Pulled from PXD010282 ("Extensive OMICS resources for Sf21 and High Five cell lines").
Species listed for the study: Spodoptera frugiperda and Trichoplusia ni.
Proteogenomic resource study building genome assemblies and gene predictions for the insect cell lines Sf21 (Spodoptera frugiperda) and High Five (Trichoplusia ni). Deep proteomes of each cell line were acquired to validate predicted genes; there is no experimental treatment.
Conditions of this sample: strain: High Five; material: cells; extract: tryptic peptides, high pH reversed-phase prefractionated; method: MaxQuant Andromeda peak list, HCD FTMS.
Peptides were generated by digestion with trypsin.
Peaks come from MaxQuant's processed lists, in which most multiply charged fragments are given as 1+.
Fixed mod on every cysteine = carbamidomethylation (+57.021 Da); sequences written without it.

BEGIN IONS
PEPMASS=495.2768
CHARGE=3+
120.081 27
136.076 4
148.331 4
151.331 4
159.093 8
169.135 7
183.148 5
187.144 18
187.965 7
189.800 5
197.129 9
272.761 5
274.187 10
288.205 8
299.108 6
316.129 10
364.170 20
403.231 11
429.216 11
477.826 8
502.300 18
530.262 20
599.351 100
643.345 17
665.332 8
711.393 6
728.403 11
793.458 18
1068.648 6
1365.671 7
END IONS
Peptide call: TLWELIEPVEVR
How sure: 0.99
Elemental formula: C69H110N16O20; Monoisotopic mass: 1482.8082 Da; Mass error: +0.2 ppm; Cleavages seen: 6 of 11; Protein's organism: Trichoplusia ni; Observed mass: 1482.809 Da; Residues the ladder does not order: T1-E4, I6-E7, V11-R12
Assignments: y2 +VR at 274.187, y3 +E at 403.231, y4 +V at 502.300, y5 +P at 599.351, b4 at 530.262, b5 +L at 643.345, b2-H2O at 197.129, a2 at 187.144, WE internal at 316.129, LWE internal at 429.216, W immonium at 159.093